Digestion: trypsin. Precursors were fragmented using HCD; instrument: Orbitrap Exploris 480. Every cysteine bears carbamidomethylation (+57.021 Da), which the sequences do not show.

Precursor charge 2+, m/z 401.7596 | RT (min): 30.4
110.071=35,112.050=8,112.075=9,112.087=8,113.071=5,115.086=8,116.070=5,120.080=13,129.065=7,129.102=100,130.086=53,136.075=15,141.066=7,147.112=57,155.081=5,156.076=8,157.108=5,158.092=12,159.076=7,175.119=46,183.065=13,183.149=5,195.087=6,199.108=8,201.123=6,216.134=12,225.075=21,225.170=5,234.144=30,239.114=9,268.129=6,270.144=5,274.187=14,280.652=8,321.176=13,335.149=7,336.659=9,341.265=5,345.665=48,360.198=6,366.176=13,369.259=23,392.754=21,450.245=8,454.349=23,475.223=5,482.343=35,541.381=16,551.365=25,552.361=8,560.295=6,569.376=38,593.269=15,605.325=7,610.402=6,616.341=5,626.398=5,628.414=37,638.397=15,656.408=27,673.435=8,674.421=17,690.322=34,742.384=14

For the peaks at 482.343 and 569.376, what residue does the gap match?
The gap amounts to 87.033; the matching residue is serine (S) at residue mass 87.032.

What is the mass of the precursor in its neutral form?
801.505 Da, the result of (m/z minus 1.00728) times 2.

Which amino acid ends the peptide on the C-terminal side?
That is lysine (K).

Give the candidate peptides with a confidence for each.
RLVLSSK (0.95)

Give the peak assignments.
112.087 is immonium R-17, 129.102 is y(1)-18, 130.086 is y(1)-17, 147.112 is y(1), 216.134 is y(2)-18, 234.144 is y(2), 321.176 is y(3), 341.265 is a(3), 369.259 is b(3), 392.754 is prec-18^2+, 454.349 is a(4), 482.343 is b(4), 541.381 is a(5), 551.365 is b(5)-18, 569.376 is b(5), 628.414 is a(6), 638.397 is b(6)-18, 656.408 is b(6)

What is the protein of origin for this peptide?
(rape) hypothetical protein (DARMORV10_A09P17870.1, A0A816NWJ7, Brassica napus), residues 185 to 191 (shared; other genes: 3).

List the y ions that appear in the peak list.
y1, y2 and y3.

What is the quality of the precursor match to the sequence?
The computed m/z is 401.7609; the error is therefore -3.2 ppm.

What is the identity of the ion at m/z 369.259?
m/z 369.259 is identified as b(3), representing the first 3 residues (RLV), charge 1+.